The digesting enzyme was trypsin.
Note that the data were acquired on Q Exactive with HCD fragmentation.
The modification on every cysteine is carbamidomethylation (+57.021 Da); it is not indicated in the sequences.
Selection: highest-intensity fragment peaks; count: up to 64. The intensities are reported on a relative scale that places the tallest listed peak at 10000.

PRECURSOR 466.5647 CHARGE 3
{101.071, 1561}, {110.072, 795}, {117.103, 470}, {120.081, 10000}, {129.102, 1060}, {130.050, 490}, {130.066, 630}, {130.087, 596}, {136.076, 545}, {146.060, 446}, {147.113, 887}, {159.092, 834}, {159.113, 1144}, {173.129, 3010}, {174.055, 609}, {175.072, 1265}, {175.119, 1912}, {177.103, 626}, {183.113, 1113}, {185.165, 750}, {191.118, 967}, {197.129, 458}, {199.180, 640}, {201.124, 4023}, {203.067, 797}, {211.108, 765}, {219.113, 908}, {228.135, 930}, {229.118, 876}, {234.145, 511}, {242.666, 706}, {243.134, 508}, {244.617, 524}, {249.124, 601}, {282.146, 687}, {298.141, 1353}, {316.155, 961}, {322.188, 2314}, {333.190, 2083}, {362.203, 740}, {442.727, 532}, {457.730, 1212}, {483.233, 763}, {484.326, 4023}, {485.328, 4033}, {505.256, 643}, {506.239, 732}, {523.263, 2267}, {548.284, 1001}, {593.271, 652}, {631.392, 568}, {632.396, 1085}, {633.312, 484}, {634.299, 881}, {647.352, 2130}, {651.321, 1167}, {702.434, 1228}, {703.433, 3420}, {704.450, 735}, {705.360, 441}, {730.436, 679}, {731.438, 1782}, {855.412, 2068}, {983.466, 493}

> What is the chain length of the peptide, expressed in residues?
Residue count: 12.

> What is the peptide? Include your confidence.
DSIVQGFQW(kyn)GTR, 0.90

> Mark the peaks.
imm(Q)	101.071
imm(F)	120.081
imm(W)	159.092
a2	175.072
y1	175.119
b2	203.067
b3-H2O	298.141
b3	316.155
y3	333.190
y8-H2O 2+	483.233
y4-H2O	505.256
y4-NH3	506.239
y4	523.263
y5-H2O	633.312
y5-NH3	634.299
y5	651.321
y7	855.412
y8	983.466

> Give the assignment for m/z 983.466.
m/z 983.466 is labelled y8, which refers to the last 8 residues (QGFQWGTR), charge 1+.

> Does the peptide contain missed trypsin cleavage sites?
No.